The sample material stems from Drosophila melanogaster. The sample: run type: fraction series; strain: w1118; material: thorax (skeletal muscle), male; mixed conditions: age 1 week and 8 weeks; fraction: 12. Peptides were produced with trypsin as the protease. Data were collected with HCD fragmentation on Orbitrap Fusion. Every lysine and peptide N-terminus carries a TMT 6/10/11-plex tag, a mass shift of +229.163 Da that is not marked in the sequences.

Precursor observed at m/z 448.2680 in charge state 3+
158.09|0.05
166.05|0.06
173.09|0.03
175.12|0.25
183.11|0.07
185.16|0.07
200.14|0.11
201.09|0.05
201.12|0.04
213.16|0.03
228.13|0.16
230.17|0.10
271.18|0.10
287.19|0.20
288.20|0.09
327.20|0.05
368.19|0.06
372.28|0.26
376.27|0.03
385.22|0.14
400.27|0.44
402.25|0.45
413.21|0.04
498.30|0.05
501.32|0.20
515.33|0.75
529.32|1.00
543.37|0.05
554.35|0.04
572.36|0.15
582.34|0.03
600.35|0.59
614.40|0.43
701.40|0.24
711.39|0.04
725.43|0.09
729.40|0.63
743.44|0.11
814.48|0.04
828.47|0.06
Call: GIEAEVINLR
Probability correct: 99%
Modifications: only the fixed ones
Theoretical neutral mass: 1341.7819 Da
Intensity explained: 95%
Cleavages seen: 9 of 9
Taxon: Drosophila melanogaster
Residues the ladder does not order: none
Peak labels: 158.09 y1-NH3, 173.09 internal EA-CO, 175.12 y1, 185.16 internal VI-CO, 200.14 internal IN-CO, 201.09 internal EA, 213.16 internal VI, 228.13 internal IN, 230.17 intact tag, 271.18 y2-NH3, 287.19 b1, 288.20 y2, 327.20 internal VIN, 372.28 a2, 385.22 y3-NH3, 400.27 b2, 402.25 y3, 498.30 y4-NH3, 501.32 a3, 515.33 y4, 529.32 b3, 572.36 a4, 582.34 b4-H2O, 600.35 b4, 614.40 y5, 701.40 a5, 711.39 b5-H2O, 725.43 y6-H2O, 729.40 b5, 743.44 y6, 814.48 y7, 828.47 b6